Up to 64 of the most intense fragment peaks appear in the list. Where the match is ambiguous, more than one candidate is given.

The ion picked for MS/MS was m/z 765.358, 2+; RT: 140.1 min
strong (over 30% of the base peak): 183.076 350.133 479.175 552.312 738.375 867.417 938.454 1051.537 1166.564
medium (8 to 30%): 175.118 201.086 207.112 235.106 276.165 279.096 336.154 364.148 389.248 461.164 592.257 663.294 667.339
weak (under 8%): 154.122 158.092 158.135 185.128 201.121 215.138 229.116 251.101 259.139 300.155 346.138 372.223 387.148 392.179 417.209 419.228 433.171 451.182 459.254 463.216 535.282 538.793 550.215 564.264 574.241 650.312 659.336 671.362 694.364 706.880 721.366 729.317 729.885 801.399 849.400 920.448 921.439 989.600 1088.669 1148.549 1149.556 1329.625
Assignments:
175.12  y1 +R
276.17  y2 +T
389.25  y3 +L
552.31  y4 +Y
667.34  y5 +D
738.38  y6 +A
867.42  y7 +E
938.45  y8 +A
1051.54  y9 +L
1166.56  y10 +D
1329.63  y11 +Y
201.09  b2 +[Acetyl]-SA
364.15  b3 +Y
479.18  b4 +D
592.26  b5 +L
663.29  b6 +A
158.09  y1-NH3
259.14  y2-NH3
372.22  y3-NH3
535.28  y4-NH3
650.31  y5-NH3
849.40  y7-H2O
920.45  y8-H2O
1148.55  y10-H2O
183.08  b2-H2O
346.14  b3-H2O
461.16  b4-H2O
336.15  a3
451.18  a4
564.26  a5
185.13  int LA
201.12  int DL-CO
207.11  int AY-CO
215.14  int LT
229.12  int DL
235.11  int AY
251.10  int YD-CO
279.10  int YD
300.16  int DLA
350.13  int AYD
387.15  int AEAD
392.18  int YDL
463.22  int AYDL
1149.56  y10-H2O iso1
Putative peptide: [Acetyl]-SAYDLAEADYLTR
ID confidence: confident, 99%
Intensity explained: 93%; Order taken from the database: S1-A2

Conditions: The sample was sourced from Chlamydomonas reinhardtii. The digest was prepared with trypsin. MS2 spectra: HCD, acquired on Q Exactive HF.